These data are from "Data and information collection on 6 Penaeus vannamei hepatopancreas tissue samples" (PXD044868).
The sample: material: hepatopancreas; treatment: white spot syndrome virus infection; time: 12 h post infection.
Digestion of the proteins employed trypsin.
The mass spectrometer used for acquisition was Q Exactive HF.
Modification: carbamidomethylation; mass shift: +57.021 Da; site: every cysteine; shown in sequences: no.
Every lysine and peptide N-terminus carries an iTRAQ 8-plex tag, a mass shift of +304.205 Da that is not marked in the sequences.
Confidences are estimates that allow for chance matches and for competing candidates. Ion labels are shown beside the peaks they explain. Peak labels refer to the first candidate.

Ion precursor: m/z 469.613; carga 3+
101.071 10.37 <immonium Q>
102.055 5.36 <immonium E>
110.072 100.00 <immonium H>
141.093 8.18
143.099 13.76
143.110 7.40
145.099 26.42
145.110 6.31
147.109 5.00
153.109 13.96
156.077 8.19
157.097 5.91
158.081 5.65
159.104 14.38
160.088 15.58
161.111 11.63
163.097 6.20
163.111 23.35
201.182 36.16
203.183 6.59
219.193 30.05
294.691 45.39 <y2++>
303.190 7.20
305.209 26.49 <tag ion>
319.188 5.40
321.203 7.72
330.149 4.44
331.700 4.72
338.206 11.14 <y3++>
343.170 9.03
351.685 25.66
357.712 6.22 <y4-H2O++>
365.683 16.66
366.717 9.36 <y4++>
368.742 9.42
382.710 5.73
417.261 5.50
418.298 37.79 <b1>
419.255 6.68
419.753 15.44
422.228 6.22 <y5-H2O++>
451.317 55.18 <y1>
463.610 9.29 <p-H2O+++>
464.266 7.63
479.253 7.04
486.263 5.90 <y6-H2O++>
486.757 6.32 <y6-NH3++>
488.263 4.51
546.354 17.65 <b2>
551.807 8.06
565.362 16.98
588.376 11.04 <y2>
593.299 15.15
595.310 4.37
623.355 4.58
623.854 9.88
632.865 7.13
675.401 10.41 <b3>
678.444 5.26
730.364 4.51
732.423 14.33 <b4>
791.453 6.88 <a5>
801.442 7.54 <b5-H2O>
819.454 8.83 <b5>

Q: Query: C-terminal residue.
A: K, lysine.

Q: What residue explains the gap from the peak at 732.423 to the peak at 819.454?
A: The difference is 87.031, which corresponds to serine (S), residue mass 87.032.

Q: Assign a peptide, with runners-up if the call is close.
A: IQEGSHK, probability 99%

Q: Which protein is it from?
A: Dual oxidase 2 (C7M84_007989, A0A423TAV6), residues 71 to 77.

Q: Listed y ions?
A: y1, y2, y3 and y4.